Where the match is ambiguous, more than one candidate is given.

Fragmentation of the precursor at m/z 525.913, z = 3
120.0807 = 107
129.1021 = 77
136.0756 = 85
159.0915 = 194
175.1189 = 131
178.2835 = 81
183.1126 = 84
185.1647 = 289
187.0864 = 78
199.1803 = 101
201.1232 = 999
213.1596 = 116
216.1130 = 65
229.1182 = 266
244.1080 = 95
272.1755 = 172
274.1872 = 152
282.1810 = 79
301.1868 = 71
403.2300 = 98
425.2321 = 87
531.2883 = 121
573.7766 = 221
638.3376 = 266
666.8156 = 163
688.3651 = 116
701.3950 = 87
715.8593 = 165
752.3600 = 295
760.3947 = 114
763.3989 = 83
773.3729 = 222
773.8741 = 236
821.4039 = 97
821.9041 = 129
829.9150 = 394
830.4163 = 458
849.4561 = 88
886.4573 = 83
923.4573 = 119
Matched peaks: 573.7766 [y10²⁺], 666.8156 [y11²⁺ +W], 244.1080 [b2 +GW], 129.1021 [y1-H2O], 773.3729 [y7-NH3], 216.1130 [a2], 159.0915 [W immonium]
Possible sequences:
* GWWPC[Carbamidomethyl]VAEEGEKK [60%]
* none of these [40%]
Observed mass: 1574.717 Da

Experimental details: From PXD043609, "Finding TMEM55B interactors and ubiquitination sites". Source organism: Homo sapiens. Digestion: trypsin. Instrument used: Orbitrap Fusion Lumos. Fragmentation used: HCD.